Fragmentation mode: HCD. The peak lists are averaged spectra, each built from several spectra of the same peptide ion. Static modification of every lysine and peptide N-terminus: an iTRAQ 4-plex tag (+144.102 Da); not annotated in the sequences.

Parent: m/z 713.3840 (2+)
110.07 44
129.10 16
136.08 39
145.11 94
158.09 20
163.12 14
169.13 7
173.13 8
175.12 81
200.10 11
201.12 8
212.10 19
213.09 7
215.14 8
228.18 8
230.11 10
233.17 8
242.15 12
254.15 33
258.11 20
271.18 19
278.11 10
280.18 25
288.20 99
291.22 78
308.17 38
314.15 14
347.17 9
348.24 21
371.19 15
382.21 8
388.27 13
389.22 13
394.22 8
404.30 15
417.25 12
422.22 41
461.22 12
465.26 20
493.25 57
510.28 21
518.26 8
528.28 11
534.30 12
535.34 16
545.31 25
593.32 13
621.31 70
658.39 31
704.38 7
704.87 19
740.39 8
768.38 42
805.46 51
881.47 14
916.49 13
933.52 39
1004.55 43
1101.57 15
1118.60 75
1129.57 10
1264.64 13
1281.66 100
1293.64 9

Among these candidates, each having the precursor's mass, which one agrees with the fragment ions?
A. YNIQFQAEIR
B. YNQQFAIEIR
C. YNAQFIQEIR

The answer is YNAQFIQEIR, option C.

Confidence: very high
Matched peaks: {"imm Y": 136.08, "intact tag": 145.11, "y(1)-NH3": 158.09, "y(1)": 175.12, "internal AQ": 200.10, "internal QE-CO": 230.11, "internal IQ": 242.15, "internal QE": 258.11, "y(2)-NH3": 271.18, "a(1)": 280.18, "y(2)": 288.20, "b(1)": 308.17, "internal NAQ": 314.15, "internal AQF": 347.17, "internal IQE": 371.19, "internal QFI": 389.22, "a(2)": 394.22, "y(3)": 417.25, "b(2)": 422.22, "internal NAQF": 461.22, "a(3)": 465.26, "b(3)": 493.25, "internal FIQE": 518.26, "y(4)-NH3": 528.28, "y(4)": 545.31, "a(4)": 593.32, "b(4)": 621.31, "y(5)": 658.39, "precursor-H2O^2+": 704.38, "precursor-NH3^2+": 704.87, "a(5)": 740.39, "b(5)": 768.38, "y(6)": 805.46, "b(6)": 881.47, "y(7)-NH3": 916.49, "y(7)": 933.52, "y(8)": 1004.55, "y(9)-NH3": 1101.57, "y(9)": 1118.60}